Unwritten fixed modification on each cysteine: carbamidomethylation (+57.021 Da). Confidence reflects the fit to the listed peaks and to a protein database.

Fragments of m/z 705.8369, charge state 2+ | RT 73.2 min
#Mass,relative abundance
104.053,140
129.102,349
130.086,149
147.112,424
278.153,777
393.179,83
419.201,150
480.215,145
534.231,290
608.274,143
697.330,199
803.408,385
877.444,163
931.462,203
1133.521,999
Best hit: RFDDAVVQSDMK
Confidence in the match: high
Molecular formula: C59H95N17O21S | Calculated monoisotopic mass: 1409.6609 Da | Error: -1.2 ppm | Explained intensity: 100% | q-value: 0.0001 | Protein match: Heat shock cognate 71 kDa protein (HSPA8, P11142) | Location: 77-88 | Species: Homo sapiens
Annotated peaks:
imm M: 104.053
y1-H2O+: 129.102
y1-NH3+: 130.086
y1+: 147.112
y2+: 278.153
y3+: 393.179
b3+: 419.201
y4+: 480.215
b4+: 534.231
y5+: 608.274
p-NH3++: 697.330
b7+: 803.408
y8+: 877.444
b8+: 931.462
b10+: 1133.521

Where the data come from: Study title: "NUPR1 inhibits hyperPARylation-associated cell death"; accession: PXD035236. Taxon: Homo sapiens. Recorded for this sample: strain: MiaPaCa-2; material: cell lysate immunoprecipitate; genotype: GFP-NUPR1 overexpression; treatment: control (complete DMEM); time: 24 h; extract: anti-GFP immunoprecipitation (GFP-Trap). Proteolysis was carried out with trypsin. Mass spectrometer Q Exactive Plus, fragmentation HCD.